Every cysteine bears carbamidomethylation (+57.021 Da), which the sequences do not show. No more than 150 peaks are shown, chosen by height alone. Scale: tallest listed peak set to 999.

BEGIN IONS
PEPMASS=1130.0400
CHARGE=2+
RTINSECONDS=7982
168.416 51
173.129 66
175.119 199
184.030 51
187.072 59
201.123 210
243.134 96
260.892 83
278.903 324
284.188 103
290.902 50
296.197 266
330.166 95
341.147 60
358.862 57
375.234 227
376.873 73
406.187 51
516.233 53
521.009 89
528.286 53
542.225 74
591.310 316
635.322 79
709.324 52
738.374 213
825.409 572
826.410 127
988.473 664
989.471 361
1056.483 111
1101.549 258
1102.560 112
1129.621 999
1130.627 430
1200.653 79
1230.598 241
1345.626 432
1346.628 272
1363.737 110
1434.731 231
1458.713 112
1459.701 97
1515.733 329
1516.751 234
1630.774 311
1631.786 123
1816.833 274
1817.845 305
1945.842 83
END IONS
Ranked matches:
1. ISLEGEDGLDEIYSFSESLR (prob. 99%)
Chemical formula: C98H151N23O38
Cleavages seen: 14 of 19
Protein: X-ray repair cross-complementing protein 5 (XRCC5, P13010)
Observed mass: 2258.065 Da
Stretches of unproven order: I1-S2, L3-E4, G5-E6, S16-E17, S18-L19
Peaks accounted for:
| m/z | ion |
|---|---|
| 988.473 | y8 |
| 825.409 | y7 |
| 1345.626 | y11 |
| 989.471 | y8 M+1 |
| 1515.733 | y13 |
| 591.310 | y5 |
| 1630.774 | y14 |
| 1817.845 | y16 M+1 |
| 1816.833 | y16 |
| 1346.628 | y11 M+1 |
| 296.197 | b3-H2O |
| 1101.549 | y9 |
| 1230.598 | y10 |
| 375.234 | y3 |
| 738.374 | y6 |
| 201.123 | b2 |
| 175.119 | y1 |
| 826.410 | y7 M+1 |
| 1631.786 | y14 M+1 |
| 1102.560 | y9 M+1 |
| 1458.713 | y12 |
| 243.134 | int LE |
| 330.166 | int SLE |
| 173.129 | a2 |
| 187.072 | int EG |

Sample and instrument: The sample originates from Homo sapiens. The sample: material: cord blood-derived erythroid cells; fraction: SCX fraction 2; method: Q Exactive, label-free. Fragmentation used: HCD.